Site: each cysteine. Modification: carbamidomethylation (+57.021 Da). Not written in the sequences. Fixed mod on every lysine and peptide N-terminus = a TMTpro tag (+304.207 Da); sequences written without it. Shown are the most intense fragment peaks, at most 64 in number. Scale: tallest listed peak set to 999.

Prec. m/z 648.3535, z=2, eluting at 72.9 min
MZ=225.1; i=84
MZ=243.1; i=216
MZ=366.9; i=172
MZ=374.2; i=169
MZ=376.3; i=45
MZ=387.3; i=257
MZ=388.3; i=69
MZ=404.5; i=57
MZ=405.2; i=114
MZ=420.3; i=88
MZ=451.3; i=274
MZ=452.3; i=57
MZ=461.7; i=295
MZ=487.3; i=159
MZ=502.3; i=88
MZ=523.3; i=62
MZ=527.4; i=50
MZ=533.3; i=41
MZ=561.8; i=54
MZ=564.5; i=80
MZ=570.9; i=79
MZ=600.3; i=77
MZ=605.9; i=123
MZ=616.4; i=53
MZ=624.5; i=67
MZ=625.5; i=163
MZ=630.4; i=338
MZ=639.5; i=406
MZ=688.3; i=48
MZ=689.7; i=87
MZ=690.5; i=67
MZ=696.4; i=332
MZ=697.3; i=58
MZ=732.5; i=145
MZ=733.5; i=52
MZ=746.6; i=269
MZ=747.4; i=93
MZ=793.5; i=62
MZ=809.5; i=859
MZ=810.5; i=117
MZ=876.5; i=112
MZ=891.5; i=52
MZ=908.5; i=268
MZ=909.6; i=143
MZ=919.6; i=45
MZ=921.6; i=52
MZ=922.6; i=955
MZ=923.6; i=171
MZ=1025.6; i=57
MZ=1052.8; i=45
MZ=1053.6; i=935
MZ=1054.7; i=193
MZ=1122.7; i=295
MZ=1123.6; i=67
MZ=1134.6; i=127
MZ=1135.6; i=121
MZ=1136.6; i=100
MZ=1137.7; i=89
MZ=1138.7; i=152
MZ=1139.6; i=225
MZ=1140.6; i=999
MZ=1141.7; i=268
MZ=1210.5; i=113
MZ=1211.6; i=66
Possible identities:
* DLYILMSH (prob. 0.99)
Modifications: only the fixed ones; Elemental formula: C53[13C]7H95N11[15N]2O16S; Error: +0.7 ppm; Cleavages seen: 7 of 7; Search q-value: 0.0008; Protein's organism: Homo sapiens; Precursor neutral mass: 1294.692 Da; Residues the ladder does not order: none
What each peak is:
b7: 1140.6
b5: 922.6
b6: 1053.6
b4: 809.5
p-H2O 2+: 639.5
b3: 696.4
b7-H2O: 1122.7
b7 isotope: 1141.7
y2: 243.1
b6 isotope: 1054.7
b5 isotope: 923.6
y3: 374.2
y4: 487.3
b4 isotope: 810.5
y7: 876.5
b1: 420.3
y2-H2O: 225.1
y5: 600.3
b7-H2O isotope: 1123.6
b3 isotope: 697.3
a6: 1025.6
b2: 533.3

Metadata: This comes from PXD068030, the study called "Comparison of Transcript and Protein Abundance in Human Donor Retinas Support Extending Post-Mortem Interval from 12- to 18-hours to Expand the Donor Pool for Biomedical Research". This one is from Homo sapiens. Sample conditions: material: retina (macular punch inferior to fovea); mixed in multiplex: post-mortem interval 12 h and 18 h, 7 donors; fraction: high pH fraction 29% acetonitrile. Protein digestion was performed with trypsin. Acquisition: CID on Orbitrap Eclipse. Fragment tolerance: 0.5 m/z.